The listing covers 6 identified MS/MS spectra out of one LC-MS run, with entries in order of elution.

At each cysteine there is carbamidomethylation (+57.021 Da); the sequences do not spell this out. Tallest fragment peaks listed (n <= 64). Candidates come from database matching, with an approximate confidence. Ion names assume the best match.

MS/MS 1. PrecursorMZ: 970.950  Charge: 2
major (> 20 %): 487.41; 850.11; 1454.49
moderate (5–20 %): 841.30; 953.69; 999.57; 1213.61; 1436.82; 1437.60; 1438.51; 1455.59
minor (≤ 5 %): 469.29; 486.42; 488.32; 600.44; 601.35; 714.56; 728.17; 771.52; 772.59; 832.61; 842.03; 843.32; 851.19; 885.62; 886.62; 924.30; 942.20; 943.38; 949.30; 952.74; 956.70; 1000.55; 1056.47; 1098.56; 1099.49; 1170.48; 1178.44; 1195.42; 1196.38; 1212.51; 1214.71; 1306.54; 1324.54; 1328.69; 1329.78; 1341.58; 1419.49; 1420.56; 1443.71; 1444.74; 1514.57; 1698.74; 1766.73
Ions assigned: 850.11 = y16^2, 487.41 = y4, 841.30 = y16-H2O^2 or y16-NH3^2, 1437.60 = b14-NH3, 1213.61 = y11, 1436.82 = b14-H2O, 999.57 = y9, 1438.51 = b14-NH3 iso1, 600.44 = y5, 488.32 = y4 iso1, 771.52 = y7, 1328.69 = y12, 885.62 = y8, 1098.56 = y10, 1443.71 = y13, 1324.54 = b13-NH3, 1341.58 = b13, 1000.55 = y9 iso1, 601.35 = y5 iso1, 1214.71 = y11 iso1, 1056.47 = b10, 1329.78 = y12 iso1, 1099.49 = y10 iso1, 772.59 = y7 iso1, 1444.74 = y13 iso1, 886.62 = y8 iso1
Peptide: IEPSADDDVNNGNIPSQR
Reliability: confident
Modifications: none
Elemental formula: C78H125N25O33

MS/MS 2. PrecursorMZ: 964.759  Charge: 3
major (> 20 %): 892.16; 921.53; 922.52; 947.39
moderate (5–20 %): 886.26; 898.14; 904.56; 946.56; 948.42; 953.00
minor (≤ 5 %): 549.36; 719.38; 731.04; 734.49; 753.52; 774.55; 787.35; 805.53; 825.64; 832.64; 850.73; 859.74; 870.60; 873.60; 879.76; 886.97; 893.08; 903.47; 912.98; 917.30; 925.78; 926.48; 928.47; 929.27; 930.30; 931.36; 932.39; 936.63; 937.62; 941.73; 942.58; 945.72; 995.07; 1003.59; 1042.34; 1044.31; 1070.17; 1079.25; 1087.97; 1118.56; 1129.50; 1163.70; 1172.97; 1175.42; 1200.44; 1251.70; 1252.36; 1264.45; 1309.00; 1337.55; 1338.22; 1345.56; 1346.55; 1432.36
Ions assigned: 921.53 = b17-H2O^2, 904.56 = y9, 731.04 = y14^2, 1042.34 = b9, 805.53 = y8, 734.49 = y7
Peptide: TVPEQENDESDTSPESNEVATNTAATR
Reliability: fairly confident
Modifications: none
Elemental formula: C114H182N34O54

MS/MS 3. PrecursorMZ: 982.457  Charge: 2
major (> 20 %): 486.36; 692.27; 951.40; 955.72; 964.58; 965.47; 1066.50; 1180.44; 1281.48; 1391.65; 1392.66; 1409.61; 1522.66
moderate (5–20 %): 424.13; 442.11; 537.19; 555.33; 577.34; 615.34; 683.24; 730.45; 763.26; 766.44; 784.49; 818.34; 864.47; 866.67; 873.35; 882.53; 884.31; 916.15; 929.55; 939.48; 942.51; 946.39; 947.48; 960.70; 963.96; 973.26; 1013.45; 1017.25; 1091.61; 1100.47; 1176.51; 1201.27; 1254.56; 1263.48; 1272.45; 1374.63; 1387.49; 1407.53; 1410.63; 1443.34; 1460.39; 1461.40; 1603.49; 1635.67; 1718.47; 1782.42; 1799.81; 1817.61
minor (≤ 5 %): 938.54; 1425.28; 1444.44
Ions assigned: 1409.61 = y13, 1281.48 = y12, 1392.66 = y13-NH3, 1180.44 = y11, 692.27 = y6, 951.40 = y9, 1391.65 = y13-H2O, 1522.66 = y14, 1066.50 = y10, 537.19 = b5-H2O, 555.33 = b5, 763.26 = y7, 577.34 = y5, 1817.61 = b17, 1799.81 = b17-H2O, 424.13 = b4-H2O, 1718.47 = b16, 864.47 = y8, 1387.49 = b13, 766.44 = b7-H2O, 973.26 = prec-H2O^2, 1254.56 = b12-H2O, 1635.67 = y15, 818.34 = y15^2, 1603.49 = b15, 882.53 = y16^2, 442.11 = b4, 683.24 = b6, 1272.45 = b12, 1410.63 = y13 iso1, 1263.48 = y12-H2O, 1100.47 = b10, 873.35 = y16-H2O^2, 1013.45 = b9, 784.49 = b7
Peptide: EAQLIQTNDSTADSEDVK
Reliability: confident
Modifications: none
Elemental formula: C79H130N22O36

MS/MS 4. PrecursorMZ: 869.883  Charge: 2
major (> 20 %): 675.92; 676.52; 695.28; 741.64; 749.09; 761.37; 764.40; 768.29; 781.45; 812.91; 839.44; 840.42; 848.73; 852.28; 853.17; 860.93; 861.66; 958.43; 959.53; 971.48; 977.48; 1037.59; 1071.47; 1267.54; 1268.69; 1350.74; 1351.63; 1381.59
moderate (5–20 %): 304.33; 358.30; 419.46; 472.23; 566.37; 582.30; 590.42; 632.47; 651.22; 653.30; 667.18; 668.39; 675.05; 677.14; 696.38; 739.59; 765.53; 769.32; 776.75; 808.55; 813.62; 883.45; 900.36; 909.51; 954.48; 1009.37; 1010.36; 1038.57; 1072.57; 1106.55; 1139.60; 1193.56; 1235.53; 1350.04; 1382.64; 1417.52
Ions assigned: 860.93 = prec-H2O^2, 675.92 = y11^2, 695.28 = y5, 1350.74 = y11, 1351.63 = y11 iso1, 741.64 = y12^2, 1037.59 = y8, 566.37 = y4, 909.51 = y7, 304.33 = y2, 1038.57 = y8 iso1, 696.38 = y5 iso1, 808.55 = y6, 419.46 = y3, 1417.52 = b12-H2O
Peptide: QEMPTDQTIEFDER
Reliability: confident
Modifications: none
Elemental formula: C72H111N19O29S

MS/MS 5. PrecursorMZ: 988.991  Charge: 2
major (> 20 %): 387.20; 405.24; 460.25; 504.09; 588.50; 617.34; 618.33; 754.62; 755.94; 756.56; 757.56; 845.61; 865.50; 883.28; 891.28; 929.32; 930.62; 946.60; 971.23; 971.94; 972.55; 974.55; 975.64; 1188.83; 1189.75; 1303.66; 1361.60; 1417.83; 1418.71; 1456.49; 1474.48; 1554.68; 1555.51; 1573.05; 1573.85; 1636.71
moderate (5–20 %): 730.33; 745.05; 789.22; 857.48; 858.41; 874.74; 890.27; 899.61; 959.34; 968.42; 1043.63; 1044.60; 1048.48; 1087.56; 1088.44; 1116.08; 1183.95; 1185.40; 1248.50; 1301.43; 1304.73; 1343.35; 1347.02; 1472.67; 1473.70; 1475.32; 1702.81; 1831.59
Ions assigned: 617.34 = y5, 974.55 = y8, 1418.71 = y12 iso1, 1417.83 = y12, 405.24 = y3, 1303.66 = y11, 845.61 = y7, 975.64 = y8 iso1, 387.20 = y3-H2O, 618.33 = y5 iso1, 883.28 = y15^2, 1188.83 = y10, 1473.70 = b13, 1304.73 = y11 iso1, 730.33 = y6, 1087.56 = y9
Peptide: LVESMNDTIEDILVEEK
Reliability: confident
Modifications: none
Elemental formula: C84H141N19O33S

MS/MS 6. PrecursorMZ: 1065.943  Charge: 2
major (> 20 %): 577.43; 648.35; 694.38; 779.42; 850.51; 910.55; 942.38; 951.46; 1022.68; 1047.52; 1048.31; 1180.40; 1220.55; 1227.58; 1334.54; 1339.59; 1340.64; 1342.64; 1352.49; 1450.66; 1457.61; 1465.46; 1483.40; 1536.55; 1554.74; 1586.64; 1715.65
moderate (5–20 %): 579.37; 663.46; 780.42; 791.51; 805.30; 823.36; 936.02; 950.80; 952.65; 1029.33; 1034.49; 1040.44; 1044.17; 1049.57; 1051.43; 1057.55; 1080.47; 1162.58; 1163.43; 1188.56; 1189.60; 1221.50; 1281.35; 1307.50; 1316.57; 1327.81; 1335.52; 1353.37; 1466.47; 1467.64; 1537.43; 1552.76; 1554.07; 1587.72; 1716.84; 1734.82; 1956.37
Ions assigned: 951.46 = y8, 779.42 = y6, 648.35 = y5, 850.51 = y7, 1586.64 = y13, 577.43 = y4, 1227.58 = y10, 1457.61 = y12, 1180.40 = b10, 1342.64 = y11, 1554.74 = b14, 1483.40 = b13, 1465.46 = b13-H2O, 1352.49 = b12, 1715.65 = y14, 1536.55 = b14-H2O, 1334.54 = b12-H2O, 1051.43 = b9, 1281.35 = b11, 1163.43 = b10-NH3, 1353.37 = b12 iso1, 1537.43 = b14-H2O iso1, 1466.47 = b13-H2O iso1, 1080.47 = y9, 1034.49 = b9-NH3, 1162.58 = b10-H2O, 952.65 = y8 iso1, 1716.84 = y14 iso1, 780.42 = y6 iso1, 1587.72 = y13 iso1
Peptide: GNMLEEDDFETAMACLER
Reliability: confident
Modifications: only the fixed ones
Elemental formula: C86H135N23O34S3

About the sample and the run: Taxon: Saccharomyces cerevisiae. The study looks for older proteins that are asymmetrically kept by budding yeast mother cells during division. Cells were synchronized in G1 with alpha-factor mating pheromone, then grown through one cycle while newly made proteins were labelled with a stable isotope amino acid. Mother and daughter cells were then separated and analysed in three datasets, each split into fractions. Recorded for this sample: material: daughter cells; treatment: alpha-factor synchronization; time: one cell cycle after G1 release; fraction: fraction 1. enzyme=trypsin. Instrument used: LTQ Orbitrap. MS2 resolution: low (0.5 m/z tolerance).